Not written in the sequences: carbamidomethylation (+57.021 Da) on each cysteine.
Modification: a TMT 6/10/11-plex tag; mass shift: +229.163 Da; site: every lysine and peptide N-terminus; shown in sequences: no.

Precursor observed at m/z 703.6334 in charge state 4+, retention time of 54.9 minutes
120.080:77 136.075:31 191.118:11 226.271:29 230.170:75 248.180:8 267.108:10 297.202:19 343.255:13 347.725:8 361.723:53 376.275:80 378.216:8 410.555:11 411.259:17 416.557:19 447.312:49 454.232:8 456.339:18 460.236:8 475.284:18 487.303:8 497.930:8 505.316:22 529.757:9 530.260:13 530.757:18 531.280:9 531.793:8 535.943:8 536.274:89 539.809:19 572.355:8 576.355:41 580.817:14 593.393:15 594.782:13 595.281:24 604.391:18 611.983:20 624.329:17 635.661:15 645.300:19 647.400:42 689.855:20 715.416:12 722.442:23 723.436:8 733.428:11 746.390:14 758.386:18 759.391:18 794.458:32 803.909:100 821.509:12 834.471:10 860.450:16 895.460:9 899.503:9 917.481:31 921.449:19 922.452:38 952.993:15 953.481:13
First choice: FKECHSMLDINALFAEAK
Est. probability: 0.99
Modifications: only the fixed ones | Formula: C118[13C]12H206N27[15N]3O34S2 | Calculated monoisotopic mass: 2810.5068 Da | Error: -0.8 ppm | Matched intensity: 54% | Backbone bonds with an ion: 13 of 17 | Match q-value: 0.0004 | Source protein: Biogenesis of lysosome-related organelles complex 1 subunit 6 (BLOC1S6, Q9UL45) | Position in protein: 92-109 | Observed mass: 2810.504 Da
Ions assigned:
376.275  y1
447.312  y2
576.355  y3
647.400  y4
794.458  y5
580.817  b5++
624.329  b6++
416.557  b6+++
689.855  b7++
460.236  b7+++
746.390  b8++
497.930  b8+++
803.909  b9++
536.274  b9+++
860.450  b10++
917.481  b11++
611.983  b11+++
952.993  b12++
635.661  b12+++
487.303  internal KE
120.080  immonium F
230.170  whole tag

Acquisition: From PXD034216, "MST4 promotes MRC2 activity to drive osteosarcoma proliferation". The sample comes from Homo sapiens. The sample: strain: SaOS-2; material: osteosarcoma cells; tmt mix: MST4 overexpression and empty vector control, three replicates each. The digest was prepared with trypsin. Spectra from Orbitrap Fusion, fragmentation method HCD.